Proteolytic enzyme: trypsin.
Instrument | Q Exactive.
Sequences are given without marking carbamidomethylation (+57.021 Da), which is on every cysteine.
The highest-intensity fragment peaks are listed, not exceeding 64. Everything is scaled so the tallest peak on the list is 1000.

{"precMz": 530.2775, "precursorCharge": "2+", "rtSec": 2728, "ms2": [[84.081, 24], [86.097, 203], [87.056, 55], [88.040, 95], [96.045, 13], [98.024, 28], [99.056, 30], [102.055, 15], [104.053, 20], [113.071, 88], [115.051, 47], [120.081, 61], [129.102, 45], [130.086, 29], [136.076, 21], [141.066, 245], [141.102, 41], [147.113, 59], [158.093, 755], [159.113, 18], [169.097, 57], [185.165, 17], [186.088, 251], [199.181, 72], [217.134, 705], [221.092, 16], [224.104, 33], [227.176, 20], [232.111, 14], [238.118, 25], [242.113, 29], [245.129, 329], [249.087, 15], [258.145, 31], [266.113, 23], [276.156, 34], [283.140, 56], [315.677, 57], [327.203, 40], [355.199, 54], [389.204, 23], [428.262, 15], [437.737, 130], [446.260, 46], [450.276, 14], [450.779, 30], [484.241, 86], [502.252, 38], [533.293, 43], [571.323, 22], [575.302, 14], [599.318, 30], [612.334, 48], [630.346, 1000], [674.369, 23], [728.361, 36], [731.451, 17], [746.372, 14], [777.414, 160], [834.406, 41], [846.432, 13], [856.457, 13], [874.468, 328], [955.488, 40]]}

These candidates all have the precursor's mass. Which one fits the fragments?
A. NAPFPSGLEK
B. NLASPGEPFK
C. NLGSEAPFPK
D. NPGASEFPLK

The answer is NAPFPSGLEK, option A. Matches among the b and y ions: 11 for A, 1 for B, 1 for C and 1 for D.

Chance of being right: 0.99
Peak labels:
84.081: K-NH3 immonium
86.097: L/I immonium
87.056: a1
102.055: E immonium
120.081: F immonium
129.102: y1-H2O
130.086: y1-NH3
141.102: AP-CO internal
147.113: y1
158.093: a2
169.097: AP internal
186.088: b2
217.134: PF-CO internal
224.104: PSG-H2O internal
242.113: PSG internal
245.129: PF internal
258.145: y2-H2O
266.113: b3-NH3
276.156: y2
283.140: b3
315.677: y6(2+)
355.199: PSGL internal
437.737: y8(2+)
446.260: y4
484.241: PSGLE internal
533.293: y5
599.318: PFPSGL internal
612.334: y6-H2O
630.346: y6
777.414: y7
856.457: y8-H2O
874.468: y8